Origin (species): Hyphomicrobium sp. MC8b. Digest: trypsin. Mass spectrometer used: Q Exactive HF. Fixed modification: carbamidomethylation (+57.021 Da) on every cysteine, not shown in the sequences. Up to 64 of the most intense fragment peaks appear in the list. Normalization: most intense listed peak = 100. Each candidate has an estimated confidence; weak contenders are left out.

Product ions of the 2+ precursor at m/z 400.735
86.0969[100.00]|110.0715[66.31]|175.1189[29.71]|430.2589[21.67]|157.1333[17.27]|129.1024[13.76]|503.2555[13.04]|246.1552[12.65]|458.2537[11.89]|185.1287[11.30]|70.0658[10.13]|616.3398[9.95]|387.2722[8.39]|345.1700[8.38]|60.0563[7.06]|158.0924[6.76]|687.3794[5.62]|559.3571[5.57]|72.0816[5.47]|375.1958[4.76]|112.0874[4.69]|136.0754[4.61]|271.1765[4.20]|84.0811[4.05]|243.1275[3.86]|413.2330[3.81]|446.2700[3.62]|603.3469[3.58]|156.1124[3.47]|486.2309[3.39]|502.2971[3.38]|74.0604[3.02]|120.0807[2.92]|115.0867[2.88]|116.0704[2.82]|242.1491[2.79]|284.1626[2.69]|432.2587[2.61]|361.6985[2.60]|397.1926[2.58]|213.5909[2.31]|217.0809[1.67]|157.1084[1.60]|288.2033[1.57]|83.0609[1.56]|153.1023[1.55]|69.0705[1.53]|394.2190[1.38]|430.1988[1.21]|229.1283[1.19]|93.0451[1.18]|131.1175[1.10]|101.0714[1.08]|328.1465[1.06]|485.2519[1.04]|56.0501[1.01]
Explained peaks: 175.1189 is y1, 246.1552 is y2, 375.1958 is y3, 503.2555 is y4, 616.3398 is y5, 687.3794 is y6, 185.1287 is b2, 157.1084 is y1-H2O, 158.0924 is y1-NH3, 229.1283 is y2-NH3, 485.2519 is y4-H2O, 486.2309 is y4-NH3, 243.1275 is y4-H2O(2+), 157.1333 is a2, 242.1491 is internal-IQ, 86.0969 is imm L/I, 101.0714 is imm Q, 112.0874 is imm R-NH3
Candidates:
1. IAIQEAR: more likely than not
2. LAIQEAR: less likely
The I/L forms fit the peaks equally well.